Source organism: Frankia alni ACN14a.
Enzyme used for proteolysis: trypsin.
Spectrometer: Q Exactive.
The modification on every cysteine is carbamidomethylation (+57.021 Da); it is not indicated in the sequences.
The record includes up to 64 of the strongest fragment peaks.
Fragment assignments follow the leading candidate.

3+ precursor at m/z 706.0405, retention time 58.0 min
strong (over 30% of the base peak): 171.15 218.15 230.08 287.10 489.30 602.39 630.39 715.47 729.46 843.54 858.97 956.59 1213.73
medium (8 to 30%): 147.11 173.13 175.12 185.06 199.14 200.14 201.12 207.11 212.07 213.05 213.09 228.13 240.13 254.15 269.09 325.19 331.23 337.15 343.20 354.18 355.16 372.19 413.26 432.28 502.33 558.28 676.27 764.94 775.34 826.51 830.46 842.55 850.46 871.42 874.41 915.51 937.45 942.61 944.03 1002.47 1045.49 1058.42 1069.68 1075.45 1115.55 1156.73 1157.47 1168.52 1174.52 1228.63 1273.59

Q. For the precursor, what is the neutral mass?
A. 2115.100 Da. Working: subtract the proton mass 1.00728 from the m/z, then multiply by 3.

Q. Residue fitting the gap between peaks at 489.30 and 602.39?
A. The gap amounts to 113.09; the matching residue is leucine or isoleucine (L/I) at residue mass 113.08.

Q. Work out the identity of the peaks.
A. y1 +K at 147.11 | y2 +A at 218.15 | y3 +I at 331.23 | y4 +T at 432.28 | y5 +G at 489.30 | y6 +I at 602.39 | y7 +L at 715.47 | y8 +Q at 843.54 | y9 +V at 942.61 | y14²⁺ at 764.94 | y15²⁺ +M at 830.46 | y16²⁺ +G at 858.97 | y17²⁺ +I at 915.51 | y18²⁺ +G at 944.03 | b2 +DN at 230.08 | b3 +G at 287.10 | b10 at 1075.45 | b11 +V at 1174.52 | b12 +V at 1273.59 | y2-H2O at 200.14 | y2-NH3 at 201.12 | y8-NH3 at 826.51 | y8-H2O²⁺ at 413.26 | y16-NH3²⁺ at 850.46 | b2-H2O at 212.07 | b2-NH3 at 213.05 | b3-H2O at 269.09 | b10-NH3 at 1058.42 | internal VV-CO at 171.15 | internal VV at 199.14 | internal VQ at 228.13 | internal GTIA at 343.20

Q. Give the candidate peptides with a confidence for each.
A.
#1 DNGIGMSRDEVVQLIGTIAK | 0.99